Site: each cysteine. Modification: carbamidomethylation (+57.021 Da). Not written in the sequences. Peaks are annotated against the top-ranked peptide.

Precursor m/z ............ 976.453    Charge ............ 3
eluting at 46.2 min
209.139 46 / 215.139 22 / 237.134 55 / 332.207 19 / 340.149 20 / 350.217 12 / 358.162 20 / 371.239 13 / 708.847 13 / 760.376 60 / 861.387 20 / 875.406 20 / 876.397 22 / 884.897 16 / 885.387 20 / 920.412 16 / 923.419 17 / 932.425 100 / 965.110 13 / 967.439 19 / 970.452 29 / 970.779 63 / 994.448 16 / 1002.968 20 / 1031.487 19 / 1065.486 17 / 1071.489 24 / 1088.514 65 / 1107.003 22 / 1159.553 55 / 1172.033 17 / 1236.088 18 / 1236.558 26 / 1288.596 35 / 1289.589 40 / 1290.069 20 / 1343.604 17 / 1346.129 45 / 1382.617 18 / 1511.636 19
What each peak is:
ion	m/z
y9	932.425
y11	1088.514
precursor-NH3 3+	970.779
y7	760.376
y12	1159.553
y13 iso1	1289.589
y13	1288.596
precursor-H2O 3+	970.452
y21 2+	1071.489
a2	215.139
y22 2+	1107.003
y20 2+	1002.968
b3	358.162
y8	875.406
b3-H2O	340.149
y10	1031.487
b14	1511.636
y19 2+	967.439
b13	1382.617
b8	923.419
b10	1065.486
b9	994.448
b17 2+	920.412
b16 2+	884.897
y14 2+	708.847
y3	371.239
Best candidate: ELDVEEAHAASTEEKEAGVGN[Deamidated]GTCAPVR
Confidence: 0.99
Elemental formula: C119H191N35O49S
Theoretical neutral mass: 2926.3251 Da
Matched intensity: 69%
Backbone bonds with an ion: 16 of 27
Protein's organism: Homo sapiens
Observed mass: 2926.337 Da
Order not fixed by the main ion series: E1-D3, V4-E6, S11-E13, G22-A25, P26-R28

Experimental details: The sample was sourced from Homo sapiens. Sample conditions: strain: LoVo. Peptides were generated by digestion with trypsin. Precursor fragmentation: HCD.